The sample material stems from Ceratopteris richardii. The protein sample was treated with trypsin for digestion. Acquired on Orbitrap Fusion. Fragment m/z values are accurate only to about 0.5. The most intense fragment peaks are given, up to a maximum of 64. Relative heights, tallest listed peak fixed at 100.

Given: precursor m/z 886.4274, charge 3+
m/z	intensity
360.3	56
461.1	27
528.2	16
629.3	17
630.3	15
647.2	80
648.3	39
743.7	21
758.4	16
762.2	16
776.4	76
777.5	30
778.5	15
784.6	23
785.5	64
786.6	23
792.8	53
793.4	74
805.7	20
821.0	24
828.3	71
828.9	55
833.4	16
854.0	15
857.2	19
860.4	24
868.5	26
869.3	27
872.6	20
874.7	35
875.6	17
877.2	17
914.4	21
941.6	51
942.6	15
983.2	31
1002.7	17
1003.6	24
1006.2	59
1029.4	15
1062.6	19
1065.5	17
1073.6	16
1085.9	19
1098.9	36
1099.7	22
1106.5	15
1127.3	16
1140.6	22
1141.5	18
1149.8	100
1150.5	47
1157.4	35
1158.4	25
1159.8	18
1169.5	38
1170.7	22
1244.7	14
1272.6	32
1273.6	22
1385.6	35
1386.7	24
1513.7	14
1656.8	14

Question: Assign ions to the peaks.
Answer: 360.3 (y3), 461.1 (y4), 647.2 (y5), 776.4 (y6), 1002.7 (y8), 1073.6 (y9), 1272.6 (y11), 872.6 (y16²⁺), 1065.5 (y19²⁺), 528.2 (b5), 785.5 (b7), 914.4 (b8), 1029.4 (b9), 1157.4 (b11), 1513.7 (b14), 792.8 (b15²⁺), 828.3 (b16²⁺), 941.6 (b18²⁺), 1006.2 (b19²⁺), 1098.9 (b20²⁺), 1149.8 (b21²⁺), 629.3 (y5-H2O), 758.4 (y6-H2O), 1140.6 (b21-H2O²⁺ or b11-NH3), 1385.6 (b13 or y12), 648.3 (y5+i), 777.5 (y6+i), 1158.4 (b11+i), 1273.6 (y11+i)

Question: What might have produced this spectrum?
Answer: AVELDQEEDGADIQAALLEWTGQR (near certain, 99%)

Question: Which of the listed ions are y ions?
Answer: y3, y4, y5, y6, y8, y9, y11, y16 and y19.

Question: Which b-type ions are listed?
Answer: b5, b7, b8, b9, b11, b14, b15, b16, b18, b19, b20 and b21.